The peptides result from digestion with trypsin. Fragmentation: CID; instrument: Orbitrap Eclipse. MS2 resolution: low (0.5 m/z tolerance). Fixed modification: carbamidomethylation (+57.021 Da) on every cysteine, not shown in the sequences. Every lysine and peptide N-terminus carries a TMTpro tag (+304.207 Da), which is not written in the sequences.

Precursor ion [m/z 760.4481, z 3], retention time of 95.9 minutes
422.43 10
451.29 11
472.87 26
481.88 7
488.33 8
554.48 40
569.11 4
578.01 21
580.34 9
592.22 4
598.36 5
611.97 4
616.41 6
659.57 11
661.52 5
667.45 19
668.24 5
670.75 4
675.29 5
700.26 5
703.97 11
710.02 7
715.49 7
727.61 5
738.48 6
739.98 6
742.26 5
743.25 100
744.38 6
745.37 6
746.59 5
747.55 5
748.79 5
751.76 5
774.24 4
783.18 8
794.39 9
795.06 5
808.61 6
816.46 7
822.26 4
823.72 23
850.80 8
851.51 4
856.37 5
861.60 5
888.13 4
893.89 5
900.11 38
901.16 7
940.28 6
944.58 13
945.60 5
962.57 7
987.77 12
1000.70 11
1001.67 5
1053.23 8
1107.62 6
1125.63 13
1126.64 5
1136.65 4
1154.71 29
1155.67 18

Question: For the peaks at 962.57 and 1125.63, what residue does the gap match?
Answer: A gap of 163.06 fits tyrosine (Y), residue mass 163.06.

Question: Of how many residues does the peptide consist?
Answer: It has 18 residues.

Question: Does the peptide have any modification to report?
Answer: No reportable modification.

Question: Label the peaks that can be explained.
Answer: 472.87 is y8++, 488.33 is y4, 578.01 is y10++, 598.36 is y5-H2O, 616.41 is y5, 659.57 is y11++ or b10-H2O++, 661.52 is b4, 710.02 is y12++, 715.49 is y6, 783.18 is b12++, 816.46 is y7, 823.72 is b13-H2O++, 861.60 is b6, 944.58 is y8, 945.60 is y8 iso1, 962.57 is b7, 987.77 is b16-H2O++, 1107.62 is b8-H2O, 1125.63 is b8, 1126.64 is b8 iso1, 1154.71 is y10, 1155.67 is y10 iso1

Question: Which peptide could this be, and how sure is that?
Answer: AIATTVTYPLQTVQSILR (prob. 0.99)

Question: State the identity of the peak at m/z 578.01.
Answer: m/z 578.01 is due to y10++, that is, the last 10 residues (PLQTVQSILR), charge 2+.

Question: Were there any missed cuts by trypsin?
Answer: No missed cleavages.

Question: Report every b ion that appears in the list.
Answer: b4, b6, b7, b8 and b12.